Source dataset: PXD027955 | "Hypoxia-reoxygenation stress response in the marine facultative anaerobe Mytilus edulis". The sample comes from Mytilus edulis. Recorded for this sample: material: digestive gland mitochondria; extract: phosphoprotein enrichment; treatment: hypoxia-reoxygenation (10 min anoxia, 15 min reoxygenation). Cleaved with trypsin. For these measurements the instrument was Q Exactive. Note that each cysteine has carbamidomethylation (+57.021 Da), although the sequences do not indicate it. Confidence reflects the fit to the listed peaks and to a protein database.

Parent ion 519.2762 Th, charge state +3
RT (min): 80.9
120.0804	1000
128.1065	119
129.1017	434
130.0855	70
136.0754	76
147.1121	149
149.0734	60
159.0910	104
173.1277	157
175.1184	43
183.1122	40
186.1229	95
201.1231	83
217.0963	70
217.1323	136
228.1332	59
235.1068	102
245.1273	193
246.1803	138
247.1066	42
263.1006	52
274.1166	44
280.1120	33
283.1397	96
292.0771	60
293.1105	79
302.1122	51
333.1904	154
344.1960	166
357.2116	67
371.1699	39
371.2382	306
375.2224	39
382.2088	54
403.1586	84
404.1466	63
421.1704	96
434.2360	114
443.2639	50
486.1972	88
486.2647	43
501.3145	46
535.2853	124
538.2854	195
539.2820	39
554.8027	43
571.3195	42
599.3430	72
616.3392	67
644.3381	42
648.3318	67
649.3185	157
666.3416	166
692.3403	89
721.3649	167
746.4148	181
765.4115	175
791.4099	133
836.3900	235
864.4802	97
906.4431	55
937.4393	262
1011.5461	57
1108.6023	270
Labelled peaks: 147.1121 is y1 +K | 246.1803 is y2 +V | 375.2224 is y3 +E | 538.2854 is y4 +Y | 666.3416 is y5 +Q | 765.4115 is y6 +V | 864.4802 is y7 +V | 1011.5461 is y8 +F | 1108.6023 is y9 +P | 554.8027 is y9^2 | 263.1006 is b2 +FD | 692.3403 is b6 | 791.4099 is b7 +V | 129.1017 is y1-H2O | 130.0855 is y1-NH3 | 357.2116 is y3-H2O | 648.3318 is y5-H2O | 649.3185 is y5-NH3 | 302.1122 is b3-H2O | 235.1068 is a2 | 186.1229 is internal GK | 217.1323 is internal PF-CO | 228.1332 is internal VQ | 245.1273 is internal PF | 293.1105 is internal YE | 344.1960 is internal PFV | 403.1586 is internal QYE-H2O | 421.1704 is internal QYE | 443.2639 is internal PFVV | 571.3195 is internal PFVVQ | 120.0804 is imm F | 136.0754 is imm Y
Peptide call: FDGKPFVVQYEVK
How sure: confident
Competing matches: none
Modified residues: none; Chemical formula: C75H110N16O20; Monoisotopic mass: 1554.8082 Da; Cleavages seen: 10 of 12; Protein match: CANX (MEDL_52461, A0A8S3U3S3); Position in protein: 152-164; Taxon: Mytilus edulis; Order taken from the database: F1-D2, G3-K4
Probable second peptide in the scan: VTDWTTWK (2+), giving 201.1231 is b2 | 333.1904 is y2 | 434.2360 is y3 | 535.2853 is y4 | 721.3649 is y5 | 836.3900 is y6 | 937.4393 is y7